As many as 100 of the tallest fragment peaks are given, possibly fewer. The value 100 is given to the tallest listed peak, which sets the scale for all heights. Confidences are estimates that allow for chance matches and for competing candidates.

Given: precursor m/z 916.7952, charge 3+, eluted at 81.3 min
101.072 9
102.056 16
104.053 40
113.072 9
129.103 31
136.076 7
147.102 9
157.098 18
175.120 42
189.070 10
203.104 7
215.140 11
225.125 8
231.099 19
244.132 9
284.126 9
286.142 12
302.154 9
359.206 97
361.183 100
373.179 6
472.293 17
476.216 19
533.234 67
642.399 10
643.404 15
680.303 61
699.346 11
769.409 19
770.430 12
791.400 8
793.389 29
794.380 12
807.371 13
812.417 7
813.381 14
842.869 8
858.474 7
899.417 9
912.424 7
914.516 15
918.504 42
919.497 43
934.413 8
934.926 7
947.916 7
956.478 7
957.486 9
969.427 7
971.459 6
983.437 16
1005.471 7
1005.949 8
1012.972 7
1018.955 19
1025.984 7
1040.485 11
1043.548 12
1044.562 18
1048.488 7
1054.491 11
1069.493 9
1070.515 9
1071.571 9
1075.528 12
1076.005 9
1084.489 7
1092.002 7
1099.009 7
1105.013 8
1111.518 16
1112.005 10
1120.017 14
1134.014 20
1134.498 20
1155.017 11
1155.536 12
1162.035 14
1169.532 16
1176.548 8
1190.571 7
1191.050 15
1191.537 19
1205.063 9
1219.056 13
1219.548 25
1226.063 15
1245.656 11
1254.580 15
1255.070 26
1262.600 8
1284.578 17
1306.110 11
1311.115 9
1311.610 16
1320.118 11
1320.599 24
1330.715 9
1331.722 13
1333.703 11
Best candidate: GVEYLDLEEEQLSSLEGSQGLIPSR
Estimated confidence: 0.90
Modifications: none
Formula: C118H190N30O45
Calculated mass: 2747.3501 Da
Error: +5.0 ppm
Explained intensity: 20%
Bond coverage: 10 of 24
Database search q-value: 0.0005
Protein match: Mitochondrial import inner membrane translocase subunit TIM23 (TIM23, P32897)
Residues: 67-91
Neutral mass: 2747.364 Da
Order taken from the database: G1-V2, Y4-E9, E10-L12, S13-L15, G17-Q19, G20-L21, P23-S24
Matched peaks:
175.120 → y1
359.206 → y3
472.293 → y4
642.399 → y6
914.516 → y9
1043.548 → y10
1330.715 → y13
157.098 → b2
286.142 → b3
1048.488 → b9
129.103 → a2
101.072 → imm. Q
102.056 → imm. E
136.076 → imm. Y
1331.722 → y13 M+1

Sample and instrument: Sample: Saccharomyces cerevisiae. Sample conditions: material: mitochondria; genotype: fmp40 deletion; method: Orbitrap Exploris 480, DDA positive mode. Digestion: trypsin. Fragmentation by HCD.